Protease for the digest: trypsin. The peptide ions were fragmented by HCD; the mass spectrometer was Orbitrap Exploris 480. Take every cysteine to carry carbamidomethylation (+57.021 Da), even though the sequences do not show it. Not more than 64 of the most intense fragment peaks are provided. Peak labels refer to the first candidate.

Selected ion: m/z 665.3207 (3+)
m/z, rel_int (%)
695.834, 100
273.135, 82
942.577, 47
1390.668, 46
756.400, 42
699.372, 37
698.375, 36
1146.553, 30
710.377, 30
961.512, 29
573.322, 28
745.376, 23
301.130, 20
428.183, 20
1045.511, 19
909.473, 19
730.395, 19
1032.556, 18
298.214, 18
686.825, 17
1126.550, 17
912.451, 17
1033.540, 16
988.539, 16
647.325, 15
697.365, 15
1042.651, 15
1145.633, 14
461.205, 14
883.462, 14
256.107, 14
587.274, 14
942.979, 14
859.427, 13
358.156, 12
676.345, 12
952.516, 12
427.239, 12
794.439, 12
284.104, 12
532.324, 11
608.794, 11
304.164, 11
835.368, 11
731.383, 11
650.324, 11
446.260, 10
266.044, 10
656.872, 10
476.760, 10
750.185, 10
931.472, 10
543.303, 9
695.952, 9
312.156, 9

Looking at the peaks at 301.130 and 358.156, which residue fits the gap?
The spacing comes out at 57.026. That corresponds to glycine (G), residue mass 57.021.

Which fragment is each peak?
{"a2": 273.135, "b2-NH3": 284.104, "b2": 301.130, "b3": 358.156, "int. PFTD": 461.205, "b5-NH3": 587.274, "y11²⁺": 647.325, "y12-H2O²⁺": 686.825, "y12²⁺": 695.834, "y6": 730.395, "y13²⁺": 745.376, "y7": 859.427, "y8-H2O": 912.451, "b8-H2O": 931.472, "y9": 1045.511, "y10": 1146.553, "y12": 1390.668}

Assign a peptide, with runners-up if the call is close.
NWGFVPFTDAEFDHLAK
Assignment confidence: 0.99

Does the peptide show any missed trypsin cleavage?
None.

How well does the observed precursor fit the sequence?
By calculation the m/z is 665.3196, which means an error of +1.6 ppm.

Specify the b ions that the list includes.
b2 and b3.

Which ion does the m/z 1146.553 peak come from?
The m/z 1146.553 peak is y10, meaning the last 10 residues (TDAEFDHLAK), charge 1+.